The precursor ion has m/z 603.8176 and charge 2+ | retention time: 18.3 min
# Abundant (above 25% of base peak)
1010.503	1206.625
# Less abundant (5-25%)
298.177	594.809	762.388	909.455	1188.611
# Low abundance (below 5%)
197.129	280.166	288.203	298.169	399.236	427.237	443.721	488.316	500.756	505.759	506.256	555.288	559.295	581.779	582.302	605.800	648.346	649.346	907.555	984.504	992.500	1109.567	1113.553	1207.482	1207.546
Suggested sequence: PVTFNC(cam)TVLR
Confidence: secure, 99%
Molecular formula: C53H87N15O15S
Error: -1.7 ppm
Share of listed intensity explained: 83%
Protein: Methylmalonyl-CoA carboxytransferase (Amuc_2034, B2UP73)
Location: 3-12
Observed mass: 1205.621 Da
Order not fixed by the main ion series: T7-V8, L9-R10
What each peak is:
b2+: 197.129
b3-H2O+: 280.166
y2+: 288.203
b3+: 298.177
b4-H2O+: 427.237
y4+: 488.316
y8++: 505.759
y8++ 13C: 506.256
y9++: 555.288
parent-H2O++: 594.809
y5+: 648.346
y6+: 762.388
y7+: 909.455
y8-H2O+: 992.500
y8+: 1010.503
y9+: 1109.567
parent+: 1206.625

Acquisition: The sample is from Akkermansia muciniphila ATCC BAA-835. Cleaved with trypsin. What were the spectra measured on? timsTOF Pro.